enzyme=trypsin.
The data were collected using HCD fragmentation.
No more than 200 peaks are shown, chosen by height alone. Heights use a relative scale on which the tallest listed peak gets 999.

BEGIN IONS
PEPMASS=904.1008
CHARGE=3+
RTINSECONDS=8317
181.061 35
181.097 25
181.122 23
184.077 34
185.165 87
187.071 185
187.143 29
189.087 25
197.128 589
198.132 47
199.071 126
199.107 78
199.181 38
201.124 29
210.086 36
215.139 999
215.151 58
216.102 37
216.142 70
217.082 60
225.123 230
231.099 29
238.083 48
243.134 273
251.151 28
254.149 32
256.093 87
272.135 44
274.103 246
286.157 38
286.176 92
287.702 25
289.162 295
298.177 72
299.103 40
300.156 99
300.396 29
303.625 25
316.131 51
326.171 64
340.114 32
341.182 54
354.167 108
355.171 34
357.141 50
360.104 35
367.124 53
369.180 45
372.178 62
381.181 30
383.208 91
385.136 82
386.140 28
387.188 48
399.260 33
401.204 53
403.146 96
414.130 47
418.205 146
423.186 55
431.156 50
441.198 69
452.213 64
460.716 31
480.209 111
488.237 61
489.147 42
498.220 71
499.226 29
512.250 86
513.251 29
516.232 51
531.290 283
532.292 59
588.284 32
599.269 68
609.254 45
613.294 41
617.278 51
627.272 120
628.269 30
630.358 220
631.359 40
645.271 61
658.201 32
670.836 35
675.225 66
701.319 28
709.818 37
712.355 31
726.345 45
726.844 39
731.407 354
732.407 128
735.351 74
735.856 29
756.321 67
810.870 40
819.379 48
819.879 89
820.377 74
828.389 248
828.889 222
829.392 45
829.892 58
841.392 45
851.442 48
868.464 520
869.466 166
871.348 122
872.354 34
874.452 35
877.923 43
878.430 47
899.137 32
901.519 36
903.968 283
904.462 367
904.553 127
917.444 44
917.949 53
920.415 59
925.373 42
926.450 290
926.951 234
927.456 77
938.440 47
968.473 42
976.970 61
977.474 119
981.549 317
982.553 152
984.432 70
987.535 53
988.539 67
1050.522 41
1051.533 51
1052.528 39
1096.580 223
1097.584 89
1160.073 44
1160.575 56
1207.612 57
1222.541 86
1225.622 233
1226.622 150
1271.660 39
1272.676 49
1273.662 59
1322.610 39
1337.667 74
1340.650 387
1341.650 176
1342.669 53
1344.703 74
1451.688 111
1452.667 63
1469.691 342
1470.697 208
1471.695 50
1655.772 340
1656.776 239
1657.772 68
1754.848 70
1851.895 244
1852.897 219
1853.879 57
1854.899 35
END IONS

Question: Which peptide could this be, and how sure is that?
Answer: EIESGELTPVWEDEDIHTVIENR (99%)

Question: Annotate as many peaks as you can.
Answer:
181.097	int TP-H2O
187.071	int GE
189.087	int ES-CO
197.128	int PV
198.132	int PV isotope
199.071	int ES-H2O
199.107	int TP
201.124	int TV
215.139	a2
216.142	a2 isotope
217.082	int ES
225.123	b2-H2O
243.134	b2
251.151	int IH
256.093	int ESG-H2O
272.135	y2-NH3
274.103	int ESG
286.157	int VW
289.162	y2
298.177	int TPV
300.156	int GEL
316.131	int WE
354.167	b3-H2O
355.171	b3-H2O isotope
360.104	int DED
372.178	b3
383.208	int PVW
387.188	int IESG
401.204	int GELT
403.146	int ESGE
418.205	y3
431.156	int WED
441.198	b4-H2O
488.237	a5
489.147	int EDED
498.220	b5-H2O
499.226	b5-H2O isotope
512.250	int PVWE
513.251	int PVWE isotope
516.232	b5
531.290	y4
532.292	y4 isotope
617.278	a6
630.358	y5
631.359	y5 isotope
645.271	b6
726.345	y12-H2O++
726.844	y12-H2O++ isotope
731.407	y6
732.407	y6 isotope
735.351	y12++
735.856	y12++ isotope
756.321	int PVWEDE
819.379	y13-H2O++
819.879	y13-NH3++
820.377	y13-NH3++ isotope
828.389	y13++
828.889	y13++ isotope
829.392	y13++ 2nd isotope
829.892	y13++ 3rd isotope
841.392	b8-H2O
851.442	y7-NH3
868.464	y7
869.466	y7 isotope
877.923	y14++
878.430	y14++ isotope
917.444	y15-H2O++
917.949	y15-H2O++ isotope
926.450	y15++
926.951	y15++ isotope
927.456	y15++ 2nd isotope
976.970	y16++
977.474	y16++ isotope
981.549	y8
982.553	y8 isotope
1096.580	y9
1097.584	y9 isotope
1207.612	y10-H2O
1225.622	y10
1226.622	y10 isotope
1340.650	y11
1341.650	y11 isotope
1451.688	y12-H2O
1452.667	y12-NH3
1469.691	y12
1470.697	y12 isotope
1471.695	y12 2nd isotope
1655.772	y13
1656.776	y13 isotope
1657.772	y13 2nd isotope
1754.848	y14
1851.895	y15
1852.897	y15 isotope

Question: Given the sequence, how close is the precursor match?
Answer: The calculated value is m/z 904.0996, and the resulting error is +1.3 ppm.

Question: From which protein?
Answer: Argininosuccinate lyase (argH, Q8KDJ5), residues 76 to 98.

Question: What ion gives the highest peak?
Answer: Ion a2 is the peak at m/z 215.139: the first 2 residues (EI), charge 1+, minus CO.

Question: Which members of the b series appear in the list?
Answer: b2, b3, b5 and b6.